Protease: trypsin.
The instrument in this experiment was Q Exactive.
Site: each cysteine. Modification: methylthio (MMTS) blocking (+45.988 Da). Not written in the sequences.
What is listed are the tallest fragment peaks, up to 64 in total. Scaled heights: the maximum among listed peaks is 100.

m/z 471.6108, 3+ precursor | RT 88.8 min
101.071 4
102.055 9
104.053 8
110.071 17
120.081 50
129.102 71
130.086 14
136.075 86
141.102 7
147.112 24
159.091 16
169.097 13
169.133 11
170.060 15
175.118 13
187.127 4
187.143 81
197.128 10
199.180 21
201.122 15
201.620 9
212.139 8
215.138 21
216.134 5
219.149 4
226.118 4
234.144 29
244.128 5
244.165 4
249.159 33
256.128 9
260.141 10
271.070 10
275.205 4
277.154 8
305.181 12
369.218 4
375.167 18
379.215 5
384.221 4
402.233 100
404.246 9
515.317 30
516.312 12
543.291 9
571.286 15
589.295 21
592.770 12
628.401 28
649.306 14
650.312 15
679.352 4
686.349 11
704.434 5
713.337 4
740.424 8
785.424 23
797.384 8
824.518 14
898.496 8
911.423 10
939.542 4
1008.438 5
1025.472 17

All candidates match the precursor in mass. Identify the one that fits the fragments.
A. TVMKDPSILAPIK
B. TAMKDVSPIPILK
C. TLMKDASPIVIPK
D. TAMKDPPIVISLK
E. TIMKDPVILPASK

The answer is TIMKDPVILPASK, option E. Per candidate, the matched b and y ions number 2 for A, 2 for B, 6 for C, 1 for D and 14 for E.

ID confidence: 0.99
Assignments:
104.053  M immonium
129.102  y1-18
130.086  y1-17
141.102  internal-PA-28
147.112  y1
169.097  internal-PA
187.143  a2
197.128  b2-18
201.620  y4^2
215.138  b2
216.134  y2-18
234.144  y2
244.128  internal-KD
249.159  y5-18^2
256.128  internal-PAS
260.141  internal-MK
305.181  y3
375.167  internal-MKD
384.221  y4-18
402.233  y4
404.246  y8-17^2
515.317  y5
571.286  b5-18
589.295  b5
628.401  y6
686.349  b6
785.424  b7
824.518  y8
898.496  b8
939.542  y9